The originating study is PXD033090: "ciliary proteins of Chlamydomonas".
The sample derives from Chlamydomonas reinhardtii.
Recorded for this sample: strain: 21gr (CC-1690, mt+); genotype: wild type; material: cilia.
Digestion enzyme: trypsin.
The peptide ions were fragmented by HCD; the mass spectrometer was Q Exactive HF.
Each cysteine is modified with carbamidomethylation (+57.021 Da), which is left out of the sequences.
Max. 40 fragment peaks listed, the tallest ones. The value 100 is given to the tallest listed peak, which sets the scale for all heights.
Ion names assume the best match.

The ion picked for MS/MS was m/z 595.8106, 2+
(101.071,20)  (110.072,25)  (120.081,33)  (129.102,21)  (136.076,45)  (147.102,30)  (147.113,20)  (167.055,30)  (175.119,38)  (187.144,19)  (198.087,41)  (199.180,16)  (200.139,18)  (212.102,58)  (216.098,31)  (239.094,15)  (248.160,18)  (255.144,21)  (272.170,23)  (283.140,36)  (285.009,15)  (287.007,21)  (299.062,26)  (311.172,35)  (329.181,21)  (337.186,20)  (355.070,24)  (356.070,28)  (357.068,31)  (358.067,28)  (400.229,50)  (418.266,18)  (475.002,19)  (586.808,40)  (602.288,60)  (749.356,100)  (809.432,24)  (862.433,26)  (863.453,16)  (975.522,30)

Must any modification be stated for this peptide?
No modifications to list.

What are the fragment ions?
- y1, 175.119
- y2, 272.170
- y3, 400.229
- y5, 602.288
- y6, 749.356
- y7, 862.433
- y8, 975.522
- b2, 216.098
- b3, 329.181
- y2-NH3, 255.144
- b2-H2O, 198.087
- b3-H2O, 311.172
- a1, 101.071
- precursor-H2O²⁺, 586.808
- imm. F, 120.081

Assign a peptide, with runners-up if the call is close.
QSLLFSDQPR [almost certain, 99%]

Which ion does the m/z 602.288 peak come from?
m/z 602.288 is assigned as y5, that is, the last 5 residues (SDQPR), charge 1+.